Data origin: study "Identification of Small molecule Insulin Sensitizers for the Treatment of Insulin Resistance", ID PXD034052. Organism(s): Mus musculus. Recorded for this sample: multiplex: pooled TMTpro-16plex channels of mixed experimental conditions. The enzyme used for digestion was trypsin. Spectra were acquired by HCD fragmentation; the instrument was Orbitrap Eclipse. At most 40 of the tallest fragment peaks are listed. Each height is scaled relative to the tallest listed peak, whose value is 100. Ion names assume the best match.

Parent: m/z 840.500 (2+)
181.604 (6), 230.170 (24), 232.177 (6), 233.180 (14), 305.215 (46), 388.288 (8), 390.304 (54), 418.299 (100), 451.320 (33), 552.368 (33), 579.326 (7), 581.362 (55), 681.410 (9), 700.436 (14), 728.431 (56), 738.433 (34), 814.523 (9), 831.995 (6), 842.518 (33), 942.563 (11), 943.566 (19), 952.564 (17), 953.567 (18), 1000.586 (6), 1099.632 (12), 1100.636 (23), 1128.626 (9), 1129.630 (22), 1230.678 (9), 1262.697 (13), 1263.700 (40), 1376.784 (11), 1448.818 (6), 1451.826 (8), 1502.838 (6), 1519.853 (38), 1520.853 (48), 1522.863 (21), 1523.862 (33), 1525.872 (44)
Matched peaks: 305.215: intact tag; 390.304: a1; 418.299: b1; 451.320: y1; 552.368: y2; 581.362: b2; 681.410: y3; 700.436: a3; 728.431: b3; 738.433: y4; 942.563: b5; 952.564: y6; 953.567: y6 13C; 1099.632: y7; 1100.636: a7; 1128.626: b7; 1262.697: y8
What it could be:
1. (tmtpro)-IYFITGETK(tmtpro) 99%
Modifications: a TMTpro tag on the N-terminus and a TMTpro tag on K9; Matched intensity: 56%; Bond coverage: 7 of 8; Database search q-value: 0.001; Order not fixed by the main ion series: I4-T5